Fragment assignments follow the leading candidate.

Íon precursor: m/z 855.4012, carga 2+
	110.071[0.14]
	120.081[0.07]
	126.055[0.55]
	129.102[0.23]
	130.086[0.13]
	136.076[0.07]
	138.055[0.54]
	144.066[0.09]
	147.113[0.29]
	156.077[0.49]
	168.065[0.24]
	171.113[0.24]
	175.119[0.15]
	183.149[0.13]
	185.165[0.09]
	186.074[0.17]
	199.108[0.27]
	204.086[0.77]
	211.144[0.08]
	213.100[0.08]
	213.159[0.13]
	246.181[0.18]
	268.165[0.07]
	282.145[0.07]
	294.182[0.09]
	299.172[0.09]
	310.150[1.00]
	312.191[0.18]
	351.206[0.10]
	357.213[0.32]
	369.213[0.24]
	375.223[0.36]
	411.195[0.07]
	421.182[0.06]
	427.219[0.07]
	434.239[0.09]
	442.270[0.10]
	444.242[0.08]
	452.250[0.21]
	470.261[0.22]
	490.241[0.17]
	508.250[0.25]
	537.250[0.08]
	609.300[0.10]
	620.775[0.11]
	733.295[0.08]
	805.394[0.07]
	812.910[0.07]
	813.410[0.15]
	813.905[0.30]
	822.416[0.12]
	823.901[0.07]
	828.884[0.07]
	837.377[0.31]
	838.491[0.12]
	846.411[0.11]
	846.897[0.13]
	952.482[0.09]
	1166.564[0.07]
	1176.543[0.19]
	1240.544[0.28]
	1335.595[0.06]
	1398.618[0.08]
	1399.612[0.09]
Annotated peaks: 156.077 = y1 +H, 213.100 = y2 +G, 310.150 = y3 +P, 411.195 = y4 +T, 508.250 = y5 +P, 609.300 = y6 +T, 1240.544 = y12, 620.775 = y12++, 1398.618 = y14 +GT, 199.108 = b2 +TP, 312.191 = b3 +I, 369.213 = b4 +G, 470.261 = b5 +T, 490.241 = y5-H2O, 1176.543 = y12-CH4SO, 294.182 = b3-H2O, 351.206 = b4-H2O, 452.250 = b5-H2O, 171.113 = a2, 846.897 = precursor-NH3++, 268.165 = internal PIG, 110.071 = imm(H), 1399.612 = y14 M+1
Likeliest peptide: TPIGTPAM(ox)NMATPTPGH
Probability: 55%
Also possible: TPIGTPAMNM(ox)ATPTPGH (40%)
Neutral mass: 1708.788 Da

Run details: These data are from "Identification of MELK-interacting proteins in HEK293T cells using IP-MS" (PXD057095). The sample originates from Homo sapiens. Recorded for this sample: strain: HEK293T; material: cell lysate; extract: anti-FLAG immunoprecipitate, 3×FLAG peptide eluate; time: 48 h after transfection. The peptides result from digestion with trypsin. MS/MS on Q Exactive HF, fragmentation by HCD.